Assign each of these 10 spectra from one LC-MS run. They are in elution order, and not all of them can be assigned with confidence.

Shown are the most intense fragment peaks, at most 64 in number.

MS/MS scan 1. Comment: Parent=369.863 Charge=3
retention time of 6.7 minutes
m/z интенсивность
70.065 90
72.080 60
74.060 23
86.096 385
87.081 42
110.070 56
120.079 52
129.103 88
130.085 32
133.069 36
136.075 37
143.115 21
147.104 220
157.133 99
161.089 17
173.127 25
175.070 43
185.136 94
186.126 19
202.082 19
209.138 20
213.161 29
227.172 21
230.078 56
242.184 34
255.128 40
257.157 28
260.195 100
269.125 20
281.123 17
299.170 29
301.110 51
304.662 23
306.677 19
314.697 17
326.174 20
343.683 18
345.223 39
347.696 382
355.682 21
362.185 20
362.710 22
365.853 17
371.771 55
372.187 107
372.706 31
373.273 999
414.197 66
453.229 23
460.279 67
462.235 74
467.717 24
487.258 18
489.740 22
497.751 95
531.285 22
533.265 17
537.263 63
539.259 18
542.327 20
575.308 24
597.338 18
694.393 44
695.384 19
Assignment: LANDPHAEIK, confident, 99%
Chemical formula: C48H78N14O16
Bond coverage: 8 of 9
Residues the ladder does not order: A7-E8
Identified fragments: 74.060 [y1^2], 260.195 [y2], 460.279 [y4], 597.338 [y5], 694.393 [y6], 347.696 [y6^2], 462.235 [y8^2], 497.751 [y9^2], 299.170 [b3], 414.197 [b4], 129.103 [y1-H2O], 130.085 [y1-NH3], 242.184 [y2-H2O], 453.229 [y8-H2O^2], 157.133 [a2], 70.065 [immonium P], 86.096 [immonium L/I], 110.070 [immonium H]

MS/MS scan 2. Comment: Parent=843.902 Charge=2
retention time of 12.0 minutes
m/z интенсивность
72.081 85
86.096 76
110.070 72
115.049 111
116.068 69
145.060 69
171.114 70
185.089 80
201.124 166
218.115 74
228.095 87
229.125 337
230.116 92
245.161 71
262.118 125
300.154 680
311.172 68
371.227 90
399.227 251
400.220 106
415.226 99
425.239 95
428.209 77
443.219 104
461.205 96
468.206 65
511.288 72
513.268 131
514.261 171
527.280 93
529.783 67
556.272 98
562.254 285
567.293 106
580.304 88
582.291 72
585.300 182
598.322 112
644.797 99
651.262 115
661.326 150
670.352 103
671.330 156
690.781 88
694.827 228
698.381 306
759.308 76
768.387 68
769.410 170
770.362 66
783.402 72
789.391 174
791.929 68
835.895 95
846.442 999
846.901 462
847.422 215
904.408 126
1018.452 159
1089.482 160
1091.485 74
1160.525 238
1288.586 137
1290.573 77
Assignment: DLAVQAANDGAVTGNDR, confident, 99%
Chemical formula: C67H111N23O28
Bond coverage: 10 of 16
Residues the ladder does not order: D1-A3, G10-A11, G14-R17
Identified fragments: 461.205 [y4], 562.254 [y5], 661.326 [y6], 789.391 [y8], 904.408 [y9], 1018.452 [y10], 1089.482 [y11], 1160.525 [y12], 1288.586 [y13], 644.797 [y13^2], 300.154 [b3], 399.227 [b4], 527.280 [b5], 598.322 [b6], 783.402 [b8], 580.304 [b6-H2O], 201.124 [a2], 371.227 [a4], 72.081 [immonium V], 86.096 [immonium L/I]

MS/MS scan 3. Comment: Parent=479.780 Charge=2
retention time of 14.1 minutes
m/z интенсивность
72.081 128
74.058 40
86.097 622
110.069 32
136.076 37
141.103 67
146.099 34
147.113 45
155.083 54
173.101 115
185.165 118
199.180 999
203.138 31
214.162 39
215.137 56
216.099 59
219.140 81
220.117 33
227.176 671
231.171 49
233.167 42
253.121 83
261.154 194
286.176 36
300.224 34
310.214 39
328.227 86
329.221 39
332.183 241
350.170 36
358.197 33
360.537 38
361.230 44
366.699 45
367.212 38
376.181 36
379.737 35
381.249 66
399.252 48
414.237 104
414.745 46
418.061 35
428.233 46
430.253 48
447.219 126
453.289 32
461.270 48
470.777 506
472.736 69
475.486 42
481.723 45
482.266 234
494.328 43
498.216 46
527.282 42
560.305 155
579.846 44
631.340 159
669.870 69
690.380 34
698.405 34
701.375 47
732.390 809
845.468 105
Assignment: LLTALADNK, confident, 99%
Chemical formula: C42H75N11O14
Bond coverage: 8 of 8
Residues the ladder does not order: none
Identified fragments: 147.113 [y1], 261.154 [y2], 376.181 [y3], 447.219 [y4], 560.305 [y5], 631.340 [y6], 732.390 [y7], 366.699 [y7^2], 845.468 [y8], 227.176 [b2], 328.227 [b3], 698.405 [b7], 414.237 [y8-H2O^2], 310.214 [b3-H2O], 381.249 [b4-H2O], 494.328 [b5-H2O], 199.180 [a2], 300.224 [a3], 470.777 [parent-H2O^2], 215.137 [int(LT)], 286.176 [int(LTA)], 86.097 [immonium L/I]

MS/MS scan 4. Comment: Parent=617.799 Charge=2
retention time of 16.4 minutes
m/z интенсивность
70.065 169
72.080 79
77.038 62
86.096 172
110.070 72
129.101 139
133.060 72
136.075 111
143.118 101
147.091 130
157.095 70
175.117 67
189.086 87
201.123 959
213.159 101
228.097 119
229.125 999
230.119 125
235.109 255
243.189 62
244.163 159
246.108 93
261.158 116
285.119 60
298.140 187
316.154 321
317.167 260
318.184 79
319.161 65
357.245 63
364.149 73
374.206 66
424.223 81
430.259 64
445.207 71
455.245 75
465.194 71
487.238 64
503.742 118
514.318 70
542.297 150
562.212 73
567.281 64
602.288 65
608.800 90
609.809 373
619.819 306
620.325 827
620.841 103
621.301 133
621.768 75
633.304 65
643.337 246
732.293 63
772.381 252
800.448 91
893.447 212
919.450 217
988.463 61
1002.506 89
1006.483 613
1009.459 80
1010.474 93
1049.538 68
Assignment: DISFETPNSPK, confident, 99%
Chemical formula: C54H83N13O20
Bond coverage: 6 of 10
Residues the ladder does not order: D1-I2, P7-S9, P10-K11
Identified fragments: 244.163 [y2], 542.297 [y5], 643.337 [y6], 772.381 [y7], 919.450 [y8], 1006.483 [y9], 503.742 [y9^2], 316.154 [b3], 129.101 [y1-H2O], 988.463 [y9-H2O], 298.140 [b3-H2O], 445.207 [b4-H2O], 201.123 [a2], 608.800 [parent-H2O^2], 364.149 [int(SFE)], 465.194 [int(SFET)], 70.065 [immonium P], 86.096 [immonium L/I]

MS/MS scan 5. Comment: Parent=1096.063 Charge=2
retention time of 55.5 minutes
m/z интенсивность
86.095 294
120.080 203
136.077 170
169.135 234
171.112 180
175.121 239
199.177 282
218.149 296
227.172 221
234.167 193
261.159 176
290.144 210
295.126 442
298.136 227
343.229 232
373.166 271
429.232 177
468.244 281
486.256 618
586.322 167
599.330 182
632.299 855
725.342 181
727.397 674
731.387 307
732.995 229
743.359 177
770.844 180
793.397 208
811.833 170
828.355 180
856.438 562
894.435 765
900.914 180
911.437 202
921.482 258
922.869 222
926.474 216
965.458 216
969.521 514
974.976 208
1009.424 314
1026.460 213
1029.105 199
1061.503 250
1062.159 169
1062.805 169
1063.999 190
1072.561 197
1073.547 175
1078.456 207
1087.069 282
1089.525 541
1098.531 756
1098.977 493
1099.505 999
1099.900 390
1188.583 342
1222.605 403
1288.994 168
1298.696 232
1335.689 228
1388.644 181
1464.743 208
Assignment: IIDSGIQELNTIYVNDLDR, confident, 99%
Chemical formula: C95H155N25O34
Bond coverage: 11 of 18
Residues the ladder does not order: D3-S4, N10-I12, Y13-V14, N15-L17
Identified fragments: 175.121 [y1], 290.144 [y2], 632.299 [y5], 894.435 [y7], 1222.605 [y10], 1335.689 [y11], 1464.743 [y12], 227.172 [b2], 429.232 [b4], 486.256 [b5], 599.330 [b6], 727.397 [b7], 856.438 [b8], 969.521 [b9], 468.244 [b5-H2O], 199.177 [a2], 1087.069 [parent-H2O^2], 86.095 [immonium L/I], 136.077 [immonium Y]

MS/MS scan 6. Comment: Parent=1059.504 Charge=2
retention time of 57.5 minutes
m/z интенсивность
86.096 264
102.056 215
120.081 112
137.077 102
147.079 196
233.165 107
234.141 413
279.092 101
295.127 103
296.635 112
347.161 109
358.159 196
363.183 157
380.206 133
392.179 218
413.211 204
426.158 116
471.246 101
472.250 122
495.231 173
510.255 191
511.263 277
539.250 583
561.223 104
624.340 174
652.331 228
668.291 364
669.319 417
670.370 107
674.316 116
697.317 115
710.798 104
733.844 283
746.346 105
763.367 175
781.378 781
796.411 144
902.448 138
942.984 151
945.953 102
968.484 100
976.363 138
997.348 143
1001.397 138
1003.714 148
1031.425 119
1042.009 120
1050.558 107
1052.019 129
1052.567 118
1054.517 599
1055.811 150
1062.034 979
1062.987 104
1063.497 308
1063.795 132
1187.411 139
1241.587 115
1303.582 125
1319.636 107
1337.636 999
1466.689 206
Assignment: IDYFIEPGEPGSGFVFESK, probable, 90%
Chemical formula: C100H140N20O31
Bond coverage: 8 of 18
Residues the ladder does not order: I1-Y3, P7-E9, P10-V15, S18-K19
Identified fragments: 234.141 [y2], 363.183 [y3], 510.255 [y4], 1054.517 [y10], 1337.636 [y13], 669.319 [y13^2], 1466.689 [y14], 733.844 [y14^2], 392.179 [b3], 539.250 [b4], 652.331 [b5], 781.378 [b6], 1319.636 [y13-H2O], 763.367 [b6-H2O], 624.340 [a5], 86.096 [immonium L/I], 102.056 [immonium E], 120.081 [immonium F]

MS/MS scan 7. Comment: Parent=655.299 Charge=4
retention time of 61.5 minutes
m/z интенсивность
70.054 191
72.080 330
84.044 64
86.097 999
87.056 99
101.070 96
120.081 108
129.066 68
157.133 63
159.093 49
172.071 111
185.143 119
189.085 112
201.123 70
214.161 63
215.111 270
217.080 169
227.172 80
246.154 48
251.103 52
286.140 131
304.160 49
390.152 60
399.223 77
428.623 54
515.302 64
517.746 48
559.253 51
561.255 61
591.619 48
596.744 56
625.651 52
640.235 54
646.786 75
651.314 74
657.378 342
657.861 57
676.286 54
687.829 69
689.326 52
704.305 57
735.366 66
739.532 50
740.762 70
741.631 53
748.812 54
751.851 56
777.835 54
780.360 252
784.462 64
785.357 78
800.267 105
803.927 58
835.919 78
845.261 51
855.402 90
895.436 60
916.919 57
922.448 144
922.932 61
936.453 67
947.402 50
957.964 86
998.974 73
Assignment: SEMDAAVAGNLGQALYHWEAAEER, probable, 90%
Chemical formula: C112H168N32O39S
Bond coverage: 7 of 23
Residues the ladder does not order: S1-E2, M3-V7, G9-L11, A14-E22, E23-R24
Identified fragments: 304.160 [y2], 687.829 [y11^2], 751.851 [y12^2], 780.360 [y13^2], 922.448 [y16^2], 957.964 [y17^2], 217.080 [b2], 704.305 [b7], 998.974 [y18-NH3^2], 189.085 [a2], 72.080 [immonium V], 84.044 [immonium E-H2O], 86.097 [immonium L/I], 87.056 [immonium N], 101.070 [immonium Q], 159.093 [immonium W]

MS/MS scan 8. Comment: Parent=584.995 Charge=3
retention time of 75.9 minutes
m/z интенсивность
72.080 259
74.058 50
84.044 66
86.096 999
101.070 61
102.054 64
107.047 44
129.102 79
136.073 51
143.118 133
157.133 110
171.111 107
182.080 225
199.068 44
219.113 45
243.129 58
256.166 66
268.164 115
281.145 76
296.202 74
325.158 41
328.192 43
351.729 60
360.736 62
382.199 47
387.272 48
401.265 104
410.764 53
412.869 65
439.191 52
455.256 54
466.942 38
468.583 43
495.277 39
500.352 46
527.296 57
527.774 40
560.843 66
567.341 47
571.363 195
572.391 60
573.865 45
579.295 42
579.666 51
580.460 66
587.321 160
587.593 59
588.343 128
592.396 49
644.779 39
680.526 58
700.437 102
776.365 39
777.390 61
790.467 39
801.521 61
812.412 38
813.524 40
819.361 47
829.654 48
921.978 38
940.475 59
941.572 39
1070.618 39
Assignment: ALAAQDIEQIEAIVLR, confident, 99%
Chemical formula: C77H133N21O25
Bond coverage: 8 of 15
Residues the ladder does not order: A1-A3, A4-Q5, D6-I7, E11-A12, V14-R16
Identified fragments: 387.272 [y3], 500.352 [y4], 700.437 [y6], 813.524 [y7], 941.572 [y8], 1070.618 [y9], 256.166 [b3], 455.256 [b5], 812.412 [b8], 940.475 [b9], 527.296 [y9-NH3^2], 157.133 [a2], 72.080 [immonium V], 84.044 [immonium E-H2O], 86.096 [immonium L/I], 101.070 [immonium Q], 102.054 [immonium E]

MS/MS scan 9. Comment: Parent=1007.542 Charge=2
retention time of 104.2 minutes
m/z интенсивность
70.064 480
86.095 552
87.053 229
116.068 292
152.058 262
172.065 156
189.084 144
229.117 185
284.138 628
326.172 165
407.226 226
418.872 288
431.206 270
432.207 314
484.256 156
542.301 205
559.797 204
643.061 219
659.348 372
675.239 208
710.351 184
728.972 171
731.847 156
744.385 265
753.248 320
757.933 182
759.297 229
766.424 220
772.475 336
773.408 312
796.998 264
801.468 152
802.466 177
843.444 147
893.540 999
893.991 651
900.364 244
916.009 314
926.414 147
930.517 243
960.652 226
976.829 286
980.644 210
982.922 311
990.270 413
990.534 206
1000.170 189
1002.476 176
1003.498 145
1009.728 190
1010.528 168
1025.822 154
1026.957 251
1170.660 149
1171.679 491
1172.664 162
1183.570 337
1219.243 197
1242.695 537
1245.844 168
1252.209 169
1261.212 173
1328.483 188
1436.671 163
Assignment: IDPWFLAQIEDLLIAEK, probable, 90%
Chemical formula: C96H148N20O27
Bond coverage: 6 of 16
Residues the ladder does not order: I1-D2, W4-L6, Q8-I9, D11-K17
Identified fragments: 801.468 [y7], 930.517 [y8], 1242.695 [y11], 229.117 [b2], 326.172 [b3], 843.444 [b7], 70.064 [immonium P], 86.095 [immonium L/I]

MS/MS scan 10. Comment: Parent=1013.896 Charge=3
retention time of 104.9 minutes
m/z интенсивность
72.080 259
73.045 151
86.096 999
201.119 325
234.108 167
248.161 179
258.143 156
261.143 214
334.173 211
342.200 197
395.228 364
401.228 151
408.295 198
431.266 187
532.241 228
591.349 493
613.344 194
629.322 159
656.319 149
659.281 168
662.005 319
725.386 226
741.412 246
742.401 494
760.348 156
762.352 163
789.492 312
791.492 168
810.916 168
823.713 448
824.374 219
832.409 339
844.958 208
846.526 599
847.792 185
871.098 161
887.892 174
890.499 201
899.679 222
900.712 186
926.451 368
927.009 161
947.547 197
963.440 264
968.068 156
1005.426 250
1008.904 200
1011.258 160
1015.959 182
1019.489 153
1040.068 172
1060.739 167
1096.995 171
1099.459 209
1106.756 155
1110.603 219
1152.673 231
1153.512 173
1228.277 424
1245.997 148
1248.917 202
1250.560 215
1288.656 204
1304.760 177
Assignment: LSELANLPTETIDLQVLIETGVVPVFTK, possible, 60%
Identified fragments: 248.161 [y2], 395.228 [y3], 591.349 [y5], 789.492 [y7], 947.547 [y9], 741.412 [b7], 72.080 [immonium V], 86.096 [immonium L/I]

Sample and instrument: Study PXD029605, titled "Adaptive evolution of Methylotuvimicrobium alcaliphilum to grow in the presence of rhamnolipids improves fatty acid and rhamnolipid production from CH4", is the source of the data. The sample material stems from Methylotuvimicrobium alcaliphilum 20Z. Conditions of this sample: material: cells; medium: Pi medium with methane. Protein cleavage by trypsin. The mass spectrometer used for acquisition was 6550 iFunnel Q-TOF LC/MS.